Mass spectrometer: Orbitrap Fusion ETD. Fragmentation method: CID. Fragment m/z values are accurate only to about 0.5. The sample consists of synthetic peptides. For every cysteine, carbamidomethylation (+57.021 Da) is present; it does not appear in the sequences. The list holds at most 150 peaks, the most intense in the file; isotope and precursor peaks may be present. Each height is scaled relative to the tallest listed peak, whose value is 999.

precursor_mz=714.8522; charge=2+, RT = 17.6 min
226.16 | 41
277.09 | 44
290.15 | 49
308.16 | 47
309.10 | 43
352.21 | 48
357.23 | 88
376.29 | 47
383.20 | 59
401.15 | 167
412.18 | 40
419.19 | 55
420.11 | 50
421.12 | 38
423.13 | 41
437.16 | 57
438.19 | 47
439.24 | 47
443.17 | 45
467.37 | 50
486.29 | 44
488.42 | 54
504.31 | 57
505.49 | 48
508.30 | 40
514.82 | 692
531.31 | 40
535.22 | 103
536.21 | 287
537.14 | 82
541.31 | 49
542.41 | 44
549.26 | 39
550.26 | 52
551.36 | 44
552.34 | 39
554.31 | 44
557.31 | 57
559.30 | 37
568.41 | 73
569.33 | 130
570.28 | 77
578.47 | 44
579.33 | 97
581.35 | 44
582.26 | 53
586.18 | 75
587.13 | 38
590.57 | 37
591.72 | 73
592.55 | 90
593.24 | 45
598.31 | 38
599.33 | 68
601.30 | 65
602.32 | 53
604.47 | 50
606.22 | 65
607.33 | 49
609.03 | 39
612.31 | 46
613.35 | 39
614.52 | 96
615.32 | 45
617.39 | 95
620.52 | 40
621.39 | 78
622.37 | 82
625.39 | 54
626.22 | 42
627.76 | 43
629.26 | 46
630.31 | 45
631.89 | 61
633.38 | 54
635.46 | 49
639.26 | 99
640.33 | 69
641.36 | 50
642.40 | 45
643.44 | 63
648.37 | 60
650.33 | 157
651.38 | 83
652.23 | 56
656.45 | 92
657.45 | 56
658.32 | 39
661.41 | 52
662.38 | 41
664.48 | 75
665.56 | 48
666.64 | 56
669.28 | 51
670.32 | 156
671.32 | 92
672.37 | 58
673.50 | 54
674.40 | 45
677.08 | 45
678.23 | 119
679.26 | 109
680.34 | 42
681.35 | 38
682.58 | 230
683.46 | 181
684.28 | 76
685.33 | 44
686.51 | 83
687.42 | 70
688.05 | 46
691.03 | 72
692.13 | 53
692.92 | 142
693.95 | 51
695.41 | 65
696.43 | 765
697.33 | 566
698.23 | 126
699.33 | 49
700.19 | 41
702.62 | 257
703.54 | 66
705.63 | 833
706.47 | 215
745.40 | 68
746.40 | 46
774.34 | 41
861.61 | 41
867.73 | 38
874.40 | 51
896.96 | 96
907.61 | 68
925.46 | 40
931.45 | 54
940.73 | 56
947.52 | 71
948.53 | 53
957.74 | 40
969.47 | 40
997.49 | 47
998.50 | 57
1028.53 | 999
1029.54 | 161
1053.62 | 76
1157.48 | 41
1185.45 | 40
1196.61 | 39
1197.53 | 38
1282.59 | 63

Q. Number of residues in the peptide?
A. The peptide is 13 residues long.

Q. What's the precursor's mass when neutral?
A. 1427.690 Da; that is (m/z − 1.00728) times 2.

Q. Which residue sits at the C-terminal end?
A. Lysine (K).

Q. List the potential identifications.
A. EAAEPGEQLQTQK
Confidence in the match: 0.99

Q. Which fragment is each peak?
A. y3 376.29 | y4 504.31 | y5 617.39 | y6 745.40 | y7 874.40 | y8 931.45 | y9 1028.53 | y9^2 514.82 | y10 1157.48 | y10^2 579.33 | y12^2 650.33 | b4 401.15 | b9 925.46 | b10 1053.62 | b4-H2O 383.20 | prec-H2O^2 705.63 | y9 13C 1029.54